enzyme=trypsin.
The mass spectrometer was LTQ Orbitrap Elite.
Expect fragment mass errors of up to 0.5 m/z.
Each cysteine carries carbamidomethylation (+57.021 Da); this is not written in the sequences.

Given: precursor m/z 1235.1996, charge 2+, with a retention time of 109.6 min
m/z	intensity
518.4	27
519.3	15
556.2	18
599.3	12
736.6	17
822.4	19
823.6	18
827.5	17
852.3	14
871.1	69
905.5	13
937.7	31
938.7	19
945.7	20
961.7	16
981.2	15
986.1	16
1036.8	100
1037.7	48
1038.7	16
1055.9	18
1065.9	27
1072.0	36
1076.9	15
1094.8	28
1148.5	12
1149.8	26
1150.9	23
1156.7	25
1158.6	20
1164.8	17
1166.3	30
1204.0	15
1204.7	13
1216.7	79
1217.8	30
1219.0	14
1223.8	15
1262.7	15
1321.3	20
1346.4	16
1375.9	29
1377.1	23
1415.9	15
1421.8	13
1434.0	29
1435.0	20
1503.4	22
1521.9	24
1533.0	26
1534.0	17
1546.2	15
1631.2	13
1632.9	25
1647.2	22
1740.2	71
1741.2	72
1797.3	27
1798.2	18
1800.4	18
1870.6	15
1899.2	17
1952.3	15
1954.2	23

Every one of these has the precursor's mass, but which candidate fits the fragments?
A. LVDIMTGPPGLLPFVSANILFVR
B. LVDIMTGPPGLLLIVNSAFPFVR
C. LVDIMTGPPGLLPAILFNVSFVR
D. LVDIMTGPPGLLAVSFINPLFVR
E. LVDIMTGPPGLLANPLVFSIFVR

Choice B, LVDIMTGPPGLLLIVNSAFPFVR.

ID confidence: very strong
Labelled peaks: 518.4 (y4) | 736.6 (y6) | 822.4 (y15++) | 823.6 (y7) | 827.5 (b8) | 937.7 (y8) | 938.7 (y8 iso1) | 1036.8 (y9) | 1037.7 (y9 iso1) | 1072.0 (y20++) | 1094.8 (b11) | 1149.8 (y10) | 1150.9 (y10 iso1) | 1375.9 (y12) | 1377.1 (y12 iso1) | 1415.9 (b14-H2O) | 1434.0 (b14) | 1435.0 (b14 iso1) | 1533.0 (b15) | 1534.0 (b15 iso1) | 1546.2 (y14) | 1647.2 (b16) | 1740.2 (y16) | 1741.2 (y16 iso1) | 1797.3 (y17) | 1798.2 (y17 iso1) | 1952.3 (b19)